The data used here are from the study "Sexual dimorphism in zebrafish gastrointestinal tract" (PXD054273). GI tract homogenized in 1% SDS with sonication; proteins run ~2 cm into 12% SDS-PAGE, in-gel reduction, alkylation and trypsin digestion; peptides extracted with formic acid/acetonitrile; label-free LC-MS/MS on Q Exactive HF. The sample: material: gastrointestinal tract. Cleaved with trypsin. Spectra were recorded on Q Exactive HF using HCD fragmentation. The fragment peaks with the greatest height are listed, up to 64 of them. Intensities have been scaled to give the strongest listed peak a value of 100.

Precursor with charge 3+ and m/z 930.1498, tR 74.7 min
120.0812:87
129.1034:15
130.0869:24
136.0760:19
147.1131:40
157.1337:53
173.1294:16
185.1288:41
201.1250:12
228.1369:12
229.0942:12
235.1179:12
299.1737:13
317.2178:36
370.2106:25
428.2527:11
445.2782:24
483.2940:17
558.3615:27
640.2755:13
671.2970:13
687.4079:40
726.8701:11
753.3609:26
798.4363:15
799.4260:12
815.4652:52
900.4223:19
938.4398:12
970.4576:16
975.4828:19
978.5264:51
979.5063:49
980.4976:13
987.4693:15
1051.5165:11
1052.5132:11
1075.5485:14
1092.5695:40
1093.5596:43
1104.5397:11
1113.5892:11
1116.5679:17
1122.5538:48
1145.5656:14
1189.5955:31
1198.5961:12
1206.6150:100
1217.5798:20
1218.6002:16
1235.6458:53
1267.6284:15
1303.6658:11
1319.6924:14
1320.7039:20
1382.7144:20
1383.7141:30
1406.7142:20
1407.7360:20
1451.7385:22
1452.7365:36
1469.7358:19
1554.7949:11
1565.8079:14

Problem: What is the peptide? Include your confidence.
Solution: AIANIPHEEFLFSINNYQELQGLK
Conf.: 0.99

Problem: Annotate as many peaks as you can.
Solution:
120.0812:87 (immonium F)
129.1034:15 (y1-H2O)
130.0869:24 (y1-NH3)
136.0760:19 (immonium Y)
147.1131:40 (y1)
157.1337:53 (a2)
173.1294:16 (int. SI-CO)
185.1288:41 (b2)
201.1250:12 (int. SI)
228.1369:12 (int. NI)
229.0942:12 (int. NN)
235.1179:12 (int. PH)
299.1737:13 (int. IAN)
317.2178:36 (y3)
370.2106:25 (b4)
428.2527:11 (y4-NH3)
445.2782:24 (y4)
483.2940:17 (b5)
558.3615:27 (y5)
640.2755:13 (int. PHEEF)
671.2970:13 (n/a)
687.4079:40 (y6)
726.8701:11 (b13-NH3^2)
753.3609:26 (int. PHEEFL)
798.4363:15 (y7-NH3)
799.4260:12 (n/a)
815.4652:52 (y7)
900.4223:19 (n/a)
938.4398:12 (n/a)
970.4576:16 (n/a)
975.4828:19 (b9)
978.5264:51 (y8)
979.5063:49 (n/a)
980.4976:13 (n/a)
987.4693:15 (n/a)
1051.5165:11 (b18^2)
1052.5132:11 (n/a)
1075.5485:14 (y9-NH3)
1092.5695:40 (y9)
1093.5596:43 (n/a)
1104.5397:11 (b10-H2O)
1113.5892:11 (n/a)
1116.5679:17 (n/a)
1122.5538:48 (b10)
1145.5656:14 (n/a)
1189.5955:31 (y10-NH3)
1198.5961:12 (n/a)
1206.6150:100 (y10)
1217.5798:20 (n/a)
1218.6002:16 (b11-NH3)
1235.6458:53 (b11)
1267.6284:15 (n/a)
1303.6658:11 (n/a)
1319.6924:14 (y11)
1320.7039:20 (y11 iso1)
1382.7144:20 (b12)
1383.7141:30 (b12 iso1)
1406.7142:20 (y12)
1407.7360:20 (n/a)
1451.7385:22 (b13-H2O)
1452.7365:36 (b13-NH3)
1469.7358:19 (b13)
1554.7949:11 (n/a)
1565.8079:14 (b14-NH3)

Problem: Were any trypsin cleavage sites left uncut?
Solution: Missed cleavages: none.

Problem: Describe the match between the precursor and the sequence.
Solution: By calculation the m/z is 930.1483, which means an error of +1.6 ppm.

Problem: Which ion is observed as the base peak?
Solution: It is y10 at m/z 1206.6150: the last 10 residues (NNYQELQGLK), charge 1+.

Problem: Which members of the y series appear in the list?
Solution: y1, y3, y4, y5, y6, y7, y8, y9, y10, y11 and y12.